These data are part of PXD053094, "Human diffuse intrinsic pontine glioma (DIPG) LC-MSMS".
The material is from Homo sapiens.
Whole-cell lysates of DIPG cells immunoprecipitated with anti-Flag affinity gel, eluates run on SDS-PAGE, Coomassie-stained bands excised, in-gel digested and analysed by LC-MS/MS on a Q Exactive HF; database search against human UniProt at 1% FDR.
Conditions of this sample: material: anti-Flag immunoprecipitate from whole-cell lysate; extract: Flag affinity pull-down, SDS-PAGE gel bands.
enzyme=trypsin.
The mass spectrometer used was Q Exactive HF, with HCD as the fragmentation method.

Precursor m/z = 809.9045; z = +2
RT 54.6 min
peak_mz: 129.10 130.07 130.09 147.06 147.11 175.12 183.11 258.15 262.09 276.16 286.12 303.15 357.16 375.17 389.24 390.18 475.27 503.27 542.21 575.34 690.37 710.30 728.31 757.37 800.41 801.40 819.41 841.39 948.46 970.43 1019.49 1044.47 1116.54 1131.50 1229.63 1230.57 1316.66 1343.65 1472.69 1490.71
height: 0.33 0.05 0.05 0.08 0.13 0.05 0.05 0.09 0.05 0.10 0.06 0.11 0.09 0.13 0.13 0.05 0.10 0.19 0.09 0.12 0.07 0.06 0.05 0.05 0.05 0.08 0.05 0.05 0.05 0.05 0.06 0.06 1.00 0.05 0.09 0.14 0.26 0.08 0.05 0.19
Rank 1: KC[+71.0371]SLPAEEDSVLEK, 90%
Formula: C68H115N17O26S; Calculated monoisotopic mass: 1617.7920 Da; Error: +1.5 ppm; Matched intensity: 88%; Backbone bonds with an ion: 13 of 13; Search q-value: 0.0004; From protein: Microtubule-associated protein 4 (MAP4, P27816); Position in protein: 634-647; Order not fixed by the main ion series: none
Annotated peaks:
y10 1116.54
y1-H2O 129.10
y12 1316.66
b4 503.27
y13 1490.71
b11 1230.57
y3 389.24
internal C[+71.0371]SL 375.17
y1 147.11
y5 575.34
b2 303.15
y2 276.16
a4 475.27
internal C[+71.0371]SL-H2O 357.16
internal PAEED 542.21
y2-H2O 258.15
y11 1229.63
prec-NH3 2+ 801.40
b12 1343.65
y6 690.37
b9 1044.47
y9 1019.49
b2-NH3 286.12
y1-NH3 130.09
b13 1472.69
b10 1131.50
y8 948.46
y7 819.41
internal C[+71.0371]S 262.09
b3 390.18